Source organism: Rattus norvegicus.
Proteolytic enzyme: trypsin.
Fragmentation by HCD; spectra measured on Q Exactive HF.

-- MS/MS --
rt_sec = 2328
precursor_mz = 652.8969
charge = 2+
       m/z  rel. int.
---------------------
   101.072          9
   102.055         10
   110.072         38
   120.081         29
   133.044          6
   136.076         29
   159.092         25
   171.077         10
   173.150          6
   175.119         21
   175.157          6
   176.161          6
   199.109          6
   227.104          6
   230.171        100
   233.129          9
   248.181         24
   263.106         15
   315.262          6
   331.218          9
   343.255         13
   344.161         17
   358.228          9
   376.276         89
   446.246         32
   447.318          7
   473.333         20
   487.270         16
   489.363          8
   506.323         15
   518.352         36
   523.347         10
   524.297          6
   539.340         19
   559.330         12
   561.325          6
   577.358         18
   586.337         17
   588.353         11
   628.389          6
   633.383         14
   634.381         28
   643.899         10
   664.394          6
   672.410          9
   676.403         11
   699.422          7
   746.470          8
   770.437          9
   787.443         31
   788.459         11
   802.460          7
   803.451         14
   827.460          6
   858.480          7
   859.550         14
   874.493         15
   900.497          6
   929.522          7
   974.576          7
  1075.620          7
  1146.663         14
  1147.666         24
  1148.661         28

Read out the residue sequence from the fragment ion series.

Precursor neutral mass is 1303.779 Da (m/z 652.8969, charge state 2+).

Series: y; read from: C-terminus; start: water plus a proton (19.018):
y1 376.276: +357.258 = K(+229.16)
y2 447.318: +71.042 = A
y3 518.352: +71.034 = A
y4 633.383: +115.031 = D
y5 746.470: +113.087 = L/I
y6 859.550: +113.080 = L/I
y7 974.576: +115.026 = D
Delta mass, final y ion to intact peptide (MH+): 330.21 = T with the terminal +229.16

b ladder from the N-terminus, baseline proton = 1.007:
b1 331.218: +330.211 = T with the terminal +229.16
b2 446.246: +115.028 = D
b3 559.330: +113.084 = L/I
b4 672.410: +113.080 = L/I
b5 787.443: +115.033 = D
b6 858.480: +71.037 = A
b7 929.522: +71.042 = A
What remains between the final b ion and the whole peptide (MH+, less water)? 357.25 = K(+229.16)

Assigned peptide (tmt)-TDLLDAAK(tmt), theoretical mass 1303.775 Da. The masses do not tell L from I, so that choice is not read from the ladders.

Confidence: near certain
Annotation: 376.276 y1 +K(tmt), 447.318 y2 +A, 518.352 y3 +A, 633.383 y4 +D, 746.470 y5 +L, 859.550 y6 +L, 974.576 y7 +D, 331.218 b1 +(tmt)-T, 446.246 b2 +D, 559.330 b3 +L, 672.410 b4 +L, 787.443 b5 +D, 858.480 b6 +A, 929.522 b7 +A, 643.899 p-H2O++, 230.171 whole tag